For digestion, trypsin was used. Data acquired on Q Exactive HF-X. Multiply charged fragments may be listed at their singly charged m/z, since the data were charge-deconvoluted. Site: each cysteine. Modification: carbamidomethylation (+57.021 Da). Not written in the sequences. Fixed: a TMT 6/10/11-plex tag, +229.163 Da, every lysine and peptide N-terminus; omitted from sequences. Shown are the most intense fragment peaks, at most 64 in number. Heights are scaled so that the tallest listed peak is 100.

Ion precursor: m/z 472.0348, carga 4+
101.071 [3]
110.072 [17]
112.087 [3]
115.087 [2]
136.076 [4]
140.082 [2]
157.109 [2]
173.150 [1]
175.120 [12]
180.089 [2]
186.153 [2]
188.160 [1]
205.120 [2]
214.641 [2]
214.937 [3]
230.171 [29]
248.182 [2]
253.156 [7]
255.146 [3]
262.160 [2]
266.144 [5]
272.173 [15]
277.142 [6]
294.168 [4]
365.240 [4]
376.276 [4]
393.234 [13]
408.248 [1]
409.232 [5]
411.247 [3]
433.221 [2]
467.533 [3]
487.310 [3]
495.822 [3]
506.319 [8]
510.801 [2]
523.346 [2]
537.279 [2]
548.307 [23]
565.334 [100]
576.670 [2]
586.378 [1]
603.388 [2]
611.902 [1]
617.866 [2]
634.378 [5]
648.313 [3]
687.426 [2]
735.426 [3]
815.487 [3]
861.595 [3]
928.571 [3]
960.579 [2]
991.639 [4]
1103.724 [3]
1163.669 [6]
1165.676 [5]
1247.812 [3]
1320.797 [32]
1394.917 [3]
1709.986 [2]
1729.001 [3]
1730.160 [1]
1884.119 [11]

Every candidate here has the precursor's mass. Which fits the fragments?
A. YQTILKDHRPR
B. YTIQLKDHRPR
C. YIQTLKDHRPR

Selected: C, YIQTLKDHRPR. Matches (b and y ions) = 8 for A, 8 for B and 10 for C.

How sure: 99%
What each peak is: imm(Q) 101.071, imm(H) 110.072, imm(R-17) 112.087, imm(Y) 136.076, y1-18 157.109, y1 175.120, y3^2 214.641, tag ion 230.171, y2-17 255.146, y2 272.173, internal-HR 294.168, a1 365.240, b1 393.234, y3-17 411.247, p-18^4 467.533, b2 506.319, y6-17^2 510.801, y4-17 548.307, y4 565.334, internal-LKD 586.378, b6^2 603.388, y8-17^2 617.866, b3 634.378, internal-TLKD 687.426, b4 735.426, b7 1320.797